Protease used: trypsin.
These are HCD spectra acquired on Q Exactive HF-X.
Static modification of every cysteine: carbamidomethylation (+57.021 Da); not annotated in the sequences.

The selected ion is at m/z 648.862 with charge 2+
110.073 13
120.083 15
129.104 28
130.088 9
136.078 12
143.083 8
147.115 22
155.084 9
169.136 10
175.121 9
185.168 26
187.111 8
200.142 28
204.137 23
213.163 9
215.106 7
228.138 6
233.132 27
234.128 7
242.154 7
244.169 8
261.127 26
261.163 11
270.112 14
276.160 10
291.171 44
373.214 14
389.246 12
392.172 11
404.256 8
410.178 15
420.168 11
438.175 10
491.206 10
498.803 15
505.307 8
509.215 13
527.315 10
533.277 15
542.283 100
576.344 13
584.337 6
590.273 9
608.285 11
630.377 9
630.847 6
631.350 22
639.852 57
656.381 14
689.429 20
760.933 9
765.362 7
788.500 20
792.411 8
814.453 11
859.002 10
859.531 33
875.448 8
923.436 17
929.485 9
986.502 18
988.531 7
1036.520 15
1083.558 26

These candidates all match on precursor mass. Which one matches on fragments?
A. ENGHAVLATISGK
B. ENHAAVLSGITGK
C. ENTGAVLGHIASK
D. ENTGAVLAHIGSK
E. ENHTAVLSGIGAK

(A)
Matching b and y ions: 16 for A, 4 for B, 3 for C, 5 for D and 3 for E.

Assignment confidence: 99%
Matched peaks: 639.85 = p-H2O++, 291.17 = y3+, 859.53 = y9+, 129.10 = y1-H2O+, 204.14 = y2+, 147.12 = y1+, 788.50 = y8+, 689.43 = y7+, 498.80 = y10++, 373.21 = internal-ATIS, 576.34 = y6+, 110.07 = immonium H, 509.22 = b5+, 420.17 = b4-H2O+, 608.29 = b6+, 438.18 = b4+, 491.21 = b5-H2O+, 527.32 = y11++, 590.27 = b6-H2O+, 130.09 = y1-NH3+, 875.45 = b9-H2O+, 404.26 = y4+, 792.41 = b8+, 505.31 = y5+, 187.11 = y2-NH3+, 988.53 = b10-H2O+, 584.34 = y12++